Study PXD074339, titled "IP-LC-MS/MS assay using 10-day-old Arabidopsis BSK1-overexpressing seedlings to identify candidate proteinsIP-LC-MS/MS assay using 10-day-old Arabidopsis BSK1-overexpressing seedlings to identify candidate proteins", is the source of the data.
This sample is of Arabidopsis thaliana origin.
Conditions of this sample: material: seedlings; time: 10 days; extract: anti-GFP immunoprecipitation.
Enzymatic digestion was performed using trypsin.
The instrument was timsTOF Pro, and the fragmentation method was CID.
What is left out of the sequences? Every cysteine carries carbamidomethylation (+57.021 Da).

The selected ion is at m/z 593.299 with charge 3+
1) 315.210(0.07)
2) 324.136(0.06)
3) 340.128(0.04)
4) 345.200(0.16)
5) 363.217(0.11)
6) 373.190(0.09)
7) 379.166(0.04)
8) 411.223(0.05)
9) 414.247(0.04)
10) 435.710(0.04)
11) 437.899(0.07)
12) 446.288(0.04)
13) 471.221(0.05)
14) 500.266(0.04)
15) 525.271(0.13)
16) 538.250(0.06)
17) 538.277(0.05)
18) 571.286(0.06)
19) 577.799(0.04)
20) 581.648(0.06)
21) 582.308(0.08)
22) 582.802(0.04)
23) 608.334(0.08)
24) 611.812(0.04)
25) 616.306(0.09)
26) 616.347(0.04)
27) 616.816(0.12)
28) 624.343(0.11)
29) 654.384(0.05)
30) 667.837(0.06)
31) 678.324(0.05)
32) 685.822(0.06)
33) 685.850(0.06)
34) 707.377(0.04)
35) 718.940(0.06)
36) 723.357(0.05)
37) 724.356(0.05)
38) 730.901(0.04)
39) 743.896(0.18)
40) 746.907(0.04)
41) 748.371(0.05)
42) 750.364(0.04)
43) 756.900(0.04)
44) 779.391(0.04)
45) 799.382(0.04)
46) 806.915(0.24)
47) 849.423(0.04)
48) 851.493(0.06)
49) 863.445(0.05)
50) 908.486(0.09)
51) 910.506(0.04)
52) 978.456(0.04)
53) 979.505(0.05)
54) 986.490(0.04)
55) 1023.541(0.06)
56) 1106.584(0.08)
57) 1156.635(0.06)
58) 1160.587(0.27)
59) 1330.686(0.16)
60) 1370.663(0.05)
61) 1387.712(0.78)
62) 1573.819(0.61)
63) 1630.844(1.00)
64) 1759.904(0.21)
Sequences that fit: {"FGSVGVAHN(+0.98)GNLVNYTK": 0.95}
PTMs: deamidation on N9
Chemical formula: C79H120N22O25
Monoisotopic mass: 1776.8795 Da
Explained intensity: 61%
Bond coverage: 12 of 16
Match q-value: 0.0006
Precursor neutral mass: 1776.875 Da
Order not shown by the fragments: G10-L12, Y15-K17
Fragment matches: 411.22 -> y3 | 525.27 -> y4 | 624.34 -> y5 | 908.49 -> y8 | 1023.54 -> y9 | 1160.59 -> y10 | 616.31 -> y11(2+) | 1330.69 -> y12 | 1387.71 -> y13 | 743.90 -> y14(2+) | 1573.82 -> y15 | 1630.84 -> y16 | 435.71 -> b9(2+) | 577.80 -> b12(2+) | 1370.66 -> y13-NH3 | 685.85 -> y13-NH3(2+) | 806.92 -> y16-H2O(2+) | 373.19 -> b4-H2O | 324.14 -> AHN(+0.98) internal | 379.17 -> NYT internal